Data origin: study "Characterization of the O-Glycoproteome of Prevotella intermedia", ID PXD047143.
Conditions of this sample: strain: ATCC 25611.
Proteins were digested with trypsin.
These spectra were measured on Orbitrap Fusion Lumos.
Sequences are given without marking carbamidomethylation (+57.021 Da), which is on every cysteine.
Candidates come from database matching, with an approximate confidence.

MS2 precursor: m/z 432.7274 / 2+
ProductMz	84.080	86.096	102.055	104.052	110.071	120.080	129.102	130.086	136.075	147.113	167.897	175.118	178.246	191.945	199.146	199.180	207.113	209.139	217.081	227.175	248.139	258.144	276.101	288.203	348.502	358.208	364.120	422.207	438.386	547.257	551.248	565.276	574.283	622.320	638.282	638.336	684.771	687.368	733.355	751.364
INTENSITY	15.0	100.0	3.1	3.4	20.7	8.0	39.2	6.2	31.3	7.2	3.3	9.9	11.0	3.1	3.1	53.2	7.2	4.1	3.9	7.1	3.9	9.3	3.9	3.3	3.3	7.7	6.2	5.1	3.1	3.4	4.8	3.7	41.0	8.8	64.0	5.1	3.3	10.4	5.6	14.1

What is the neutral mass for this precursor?
863.440 Da, where the mass equals 2 times (m/z − 1.00728).

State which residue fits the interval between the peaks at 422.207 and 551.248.
The gap equals 129.041 and corresponds to glutamate (E), which has a residue mass of 129.043.

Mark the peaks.
y1: 147.113
y3: 422.207
y4: 551.248
y5: 638.282
y6: 751.364
b2: 227.175
y1-H2O: 129.102
y1-NH3: 130.086
y2-NH3: 258.144
y3-CH4SO: 358.208
y5-CH4SO: 574.283
y6-CH4SO: 687.368
y6-H2O: 733.355
a2: 199.180
int SE: 217.081
int M[Oxidation]Q: 276.101
int SEM[Oxidation]: 364.120
immonium K-NH3: 84.080
immonium L/I: 86.096
immonium E: 102.055
immonium M: 104.052

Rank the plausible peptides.
  LLSEM[Oxidation]QK	99%